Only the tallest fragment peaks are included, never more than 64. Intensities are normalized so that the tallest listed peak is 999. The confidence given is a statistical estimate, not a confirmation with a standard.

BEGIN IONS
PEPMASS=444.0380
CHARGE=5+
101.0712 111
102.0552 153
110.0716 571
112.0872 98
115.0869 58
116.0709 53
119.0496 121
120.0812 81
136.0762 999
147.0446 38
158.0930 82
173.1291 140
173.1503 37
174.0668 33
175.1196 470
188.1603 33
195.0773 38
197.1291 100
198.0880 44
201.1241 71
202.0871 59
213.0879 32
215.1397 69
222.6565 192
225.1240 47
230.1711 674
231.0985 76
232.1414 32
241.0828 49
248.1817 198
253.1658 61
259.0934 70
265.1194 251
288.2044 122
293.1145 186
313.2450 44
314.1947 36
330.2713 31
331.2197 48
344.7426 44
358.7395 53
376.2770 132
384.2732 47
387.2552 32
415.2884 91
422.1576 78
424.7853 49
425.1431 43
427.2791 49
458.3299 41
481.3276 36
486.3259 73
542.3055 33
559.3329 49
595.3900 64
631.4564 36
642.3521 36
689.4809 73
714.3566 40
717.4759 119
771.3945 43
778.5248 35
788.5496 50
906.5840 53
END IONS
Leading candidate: YEELQSLAGK(tmt)HGDDLRR (85%)
PTMs: a TMT 6/10/11-plex tag on K10
Chemical formula: C92[13C]4H155N28[15N]O31
Error: -0.5 ppm
Cleavages seen: 6 of 16
Organism: Homo sapiens
Measured neutral mass: 2215.154 Da
Order not shown by the fragments: Y1-E2, L4-D13
What each peak is: 101.07 = imm. Q | 102.06 = imm. E | 110.07 = imm. H | 112.09 = imm. R-NH3 | 136.08 = imm. Y | 158.09 = y1-NH3 | 173.13 = int SL-CO | 175.12 = y1 | 201.12 = int SL | 222.66 = y3(2+) | 230.17 = tag ion | 231.10 = int EE-CO | 241.08 = int EE-H2O | 259.09 = int EE | 265.12 = a2 | 293.11 = b2 | 314.19 = y2-NH3 | 331.22 = y2 | 415.29 = int GK(tmt) | 422.16 = b3 | 425.14 = int HGDD | 427.28 = y3-NH3 | 486.33 = int AGK(tmt) | 542.31 = y4-NH3 | 559.33 = y4 | 714.36 = y6-NH3

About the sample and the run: Origin (species): Homo sapiens. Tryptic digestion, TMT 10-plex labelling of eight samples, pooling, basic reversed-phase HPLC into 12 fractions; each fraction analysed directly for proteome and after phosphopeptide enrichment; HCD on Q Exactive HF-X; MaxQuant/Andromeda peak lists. Sample conditions: strain: iPSC line with NKX2-1 GFP and SFTPC tdTomato reporters; material: iPSC-derived alveolar epithelial type 2 cells; genotype: doxycycline-inducible KRAS G12D in AAVS1; extract: whole proteome; tmt mix: doxycycline vs vehicle. Digest: trypsin. The instrument in this experiment was Q Exactive HF-X. Multiply charged fragments may be listed at their singly charged m/z, since the data were charge-deconvoluted.